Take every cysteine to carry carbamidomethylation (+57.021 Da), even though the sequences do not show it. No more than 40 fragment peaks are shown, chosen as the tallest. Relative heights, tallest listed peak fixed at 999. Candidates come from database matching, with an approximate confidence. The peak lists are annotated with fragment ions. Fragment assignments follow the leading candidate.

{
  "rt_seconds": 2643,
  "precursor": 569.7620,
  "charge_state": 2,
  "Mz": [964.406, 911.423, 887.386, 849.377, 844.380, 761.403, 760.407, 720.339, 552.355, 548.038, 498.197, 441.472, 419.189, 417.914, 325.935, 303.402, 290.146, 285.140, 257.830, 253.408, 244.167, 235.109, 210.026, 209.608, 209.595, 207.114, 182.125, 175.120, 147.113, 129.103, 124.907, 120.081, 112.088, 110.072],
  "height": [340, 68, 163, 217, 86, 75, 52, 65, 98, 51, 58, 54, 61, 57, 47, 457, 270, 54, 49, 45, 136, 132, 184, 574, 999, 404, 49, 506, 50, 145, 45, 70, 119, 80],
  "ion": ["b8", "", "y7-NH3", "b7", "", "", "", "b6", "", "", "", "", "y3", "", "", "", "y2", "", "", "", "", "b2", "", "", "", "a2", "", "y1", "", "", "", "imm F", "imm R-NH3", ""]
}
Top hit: SFAEREEDR
ID confidence: strong
Mods: none
Calculated mass: 1137.5051 Da
Mass error: +3.8 ppm
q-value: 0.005
Protein: Large ribosomal subunit protein mL44 (mRpL44, Q7K141)
Species: Drosophila melanogaster
Measured neutral mass: 1137.509 Da

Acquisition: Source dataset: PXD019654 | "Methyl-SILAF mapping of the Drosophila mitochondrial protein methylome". Species: Drosophila melanogaster. The digest was prepared with trypsin. Dissociation method: HCD.